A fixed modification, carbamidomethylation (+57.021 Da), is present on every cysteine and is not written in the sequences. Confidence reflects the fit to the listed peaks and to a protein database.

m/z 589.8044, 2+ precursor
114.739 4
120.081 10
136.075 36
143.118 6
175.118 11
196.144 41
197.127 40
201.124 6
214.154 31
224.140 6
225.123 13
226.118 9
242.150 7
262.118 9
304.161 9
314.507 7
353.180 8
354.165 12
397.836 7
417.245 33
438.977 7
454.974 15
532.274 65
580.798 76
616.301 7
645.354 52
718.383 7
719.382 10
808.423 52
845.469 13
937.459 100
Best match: QIEYIDIER - firm
Molecular formula: C52H83N13O18
Precursor error: -3.1 ppm
Matched intensity: 72%
Bonds covered: 7 of 8
From protein: InaD-like protein (PATJ, Q8NI35)
Observed mass: 1177.594 Da
Order not fixed by the main ion series: Q1-I2
Annotated peaks: Imm-Y at 136.08; y1 at 175.12; a2 at 214.15; b2-H2O at 224.14; b2-NH3 at 225.12; b2 at 242.15; y2 at 304.16; b3-H2O at 353.18; b3-NH3 at 354.17; y3 at 417.25; y4 at 532.27; p-H2O 2+ at 580.80; y5 at 645.35; y6 at 808.42; y7 at 937.46

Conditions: In terms of species, the sample is from Homo sapiens. Digestion protease: trypsin. Fragmentation technique: HCD.